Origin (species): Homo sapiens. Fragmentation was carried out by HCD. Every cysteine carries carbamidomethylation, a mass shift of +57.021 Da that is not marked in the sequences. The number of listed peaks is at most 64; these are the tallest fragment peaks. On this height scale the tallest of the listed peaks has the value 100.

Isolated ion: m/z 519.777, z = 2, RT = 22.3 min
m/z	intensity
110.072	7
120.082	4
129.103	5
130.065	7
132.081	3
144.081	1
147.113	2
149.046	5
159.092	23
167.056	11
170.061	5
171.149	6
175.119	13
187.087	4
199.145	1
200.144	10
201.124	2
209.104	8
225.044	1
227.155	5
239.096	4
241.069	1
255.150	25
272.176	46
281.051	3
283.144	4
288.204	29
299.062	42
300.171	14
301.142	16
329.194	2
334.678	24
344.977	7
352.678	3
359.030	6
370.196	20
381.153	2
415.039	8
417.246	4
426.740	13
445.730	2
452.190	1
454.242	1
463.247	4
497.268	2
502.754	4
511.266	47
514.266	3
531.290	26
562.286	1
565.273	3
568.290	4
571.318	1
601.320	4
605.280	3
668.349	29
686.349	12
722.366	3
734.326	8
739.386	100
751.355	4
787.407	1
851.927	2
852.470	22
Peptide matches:
1. WLAHNEIR, high, 99%
Elemental formula: C47H71N15O12
Share of listed intensity explained: 65%
Organism: Homo sapiens
Measured neutral mass: 1037.539 Da
Order not shown by the fragments: none
Peak identities:
110.072	7	imm(H)
120.082	4	none
129.103	5	none
130.065	7	none
132.081	3	none
144.081	1	none
147.113	2	none
149.046	5	none
159.092	23	imm(W)
167.056	11	none
170.061	5	none
171.149	6	none
175.119	13	y1
187.087	4	none
199.145	1	none
200.144	10	none
201.124	2	none
209.104	8	AH internal
225.044	1	none
227.155	5	none
239.096	4	none
241.069	1	none
255.150	25	none
272.176	46	a2
281.051	3	none
283.144	4	none
288.204	29	y2
299.062	42	none
300.171	14	b2
301.142	16	none
329.194	2	none
334.678	24	y5^2
344.977	7	none
352.678	3	none
359.030	6	none
370.196	20	y6^2
381.153	2	HNE internal
415.039	8	none
417.246	4	y3
426.740	13	y7^2
445.730	2	none
452.190	1	AHNE internal
454.242	1	none
463.247	4	none
497.268	2	none
502.754	4	none
511.266	47	precursor-17^2
514.266	3	y4-17
531.290	26	y4
562.286	1	none
565.273	3	none
568.290	4	none
571.318	1	none
601.320	4	none
605.280	3	b5-17
668.349	29	y5
686.349	12	none
722.366	3	y6-17
734.326	8	b6-17
739.386	100	y6
751.355	4	b6
787.407	1	none
851.927	2	none
852.470	22	y7